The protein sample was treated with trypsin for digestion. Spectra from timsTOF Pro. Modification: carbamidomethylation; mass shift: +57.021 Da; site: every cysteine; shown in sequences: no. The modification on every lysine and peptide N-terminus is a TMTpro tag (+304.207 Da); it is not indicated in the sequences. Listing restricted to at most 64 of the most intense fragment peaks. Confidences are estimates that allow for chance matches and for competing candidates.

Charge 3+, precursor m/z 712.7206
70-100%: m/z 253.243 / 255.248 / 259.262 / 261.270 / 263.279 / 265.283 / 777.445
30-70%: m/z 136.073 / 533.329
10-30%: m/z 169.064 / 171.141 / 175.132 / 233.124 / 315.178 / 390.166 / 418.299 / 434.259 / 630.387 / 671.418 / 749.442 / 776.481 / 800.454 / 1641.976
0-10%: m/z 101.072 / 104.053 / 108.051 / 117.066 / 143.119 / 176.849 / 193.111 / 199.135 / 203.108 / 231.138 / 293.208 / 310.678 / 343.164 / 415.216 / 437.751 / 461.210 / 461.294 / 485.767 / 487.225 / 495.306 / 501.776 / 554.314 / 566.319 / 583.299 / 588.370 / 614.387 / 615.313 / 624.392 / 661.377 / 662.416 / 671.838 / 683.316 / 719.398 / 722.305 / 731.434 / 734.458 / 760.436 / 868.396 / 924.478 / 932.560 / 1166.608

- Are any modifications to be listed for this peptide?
  No, nothing to report.

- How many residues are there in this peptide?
  Number of residues: 13.

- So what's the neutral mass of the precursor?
  The neutral mass is 2135.140 Da, from (m/z − 1.00728) × 3.

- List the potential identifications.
  EVPFPYEAVEGYK
Probability: 99%
Also possible: none found

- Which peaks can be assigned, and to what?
  614.39 -> y2, 671.42 -> y3, 800.45 -> y4, 434.26 -> b1, 533.33 -> b2, 630.39 -> b3, 777.45 -> b4, 1166.61 -> b7, 671.84 -> y9-NH3^2, 390.17 -> int. PYE, 136.07 -> imm. Y

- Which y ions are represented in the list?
  y2, y3 and y4.

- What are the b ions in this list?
  b1, b2, b3, b4 and b7.